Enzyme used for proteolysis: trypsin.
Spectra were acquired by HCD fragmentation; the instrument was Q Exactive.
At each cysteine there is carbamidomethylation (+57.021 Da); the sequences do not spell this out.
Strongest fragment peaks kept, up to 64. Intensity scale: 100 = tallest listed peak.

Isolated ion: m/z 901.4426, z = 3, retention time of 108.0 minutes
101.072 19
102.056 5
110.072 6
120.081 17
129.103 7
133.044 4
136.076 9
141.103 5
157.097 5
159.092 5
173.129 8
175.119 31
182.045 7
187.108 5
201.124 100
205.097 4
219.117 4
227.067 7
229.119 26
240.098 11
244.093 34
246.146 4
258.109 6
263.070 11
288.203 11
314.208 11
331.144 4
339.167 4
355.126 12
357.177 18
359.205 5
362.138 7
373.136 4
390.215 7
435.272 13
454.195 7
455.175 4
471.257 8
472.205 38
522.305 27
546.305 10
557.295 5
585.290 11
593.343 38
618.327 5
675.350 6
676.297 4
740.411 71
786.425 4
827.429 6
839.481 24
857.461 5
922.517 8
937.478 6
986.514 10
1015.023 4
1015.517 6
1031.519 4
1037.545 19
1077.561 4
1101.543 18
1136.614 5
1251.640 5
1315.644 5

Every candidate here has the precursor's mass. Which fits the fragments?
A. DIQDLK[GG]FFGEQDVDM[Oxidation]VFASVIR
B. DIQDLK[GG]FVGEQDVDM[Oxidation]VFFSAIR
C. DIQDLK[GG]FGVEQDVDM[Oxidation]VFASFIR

Best fit: C
How many b and y ions match? 7 for A, 13 for B and 16 for C.

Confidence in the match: almost certain, 99%
Peaks accounted for: 101.072 Q immonium | 102.056 E immonium | 120.081 F immonium | 129.103 internal GV-CO | 157.097 internal GV | 175.119 y1 | 201.124 a2 | 205.097 internal FG | 229.119 b2 | 240.098 internal EQ-H2O | 244.093 internal QD | 258.109 internal EQ | 263.070 internal DM[Oxidation] | 288.203 y2 | 339.167 b3-H2O | 355.126 internal EQD-H2O | 357.177 b3 | 362.138 internal VDM[Oxidation] | 373.136 internal EQD | 390.215 internal K[GG]F | 435.272 y3 | 454.195 b4-H2O | 455.175 b4-NH3 | 471.257 internal DLK[GG] | 472.205 b4 | 522.305 y4 | 546.305 internal K[GG]FGV | 557.295 a5 | 585.290 b5 | 593.343 y5 | 618.327 internal DLK[GG]F | 740.411 y6 | 827.429 b6 | 839.481 y7 | 922.517 y8-CH4SO | 986.514 y8 | 1031.519 b8 | 1037.545 y9-CH4SO | 1101.543 y9 | 1136.614 y10-CH4SO | 1251.640 y11-CH4SO | 1315.644 y11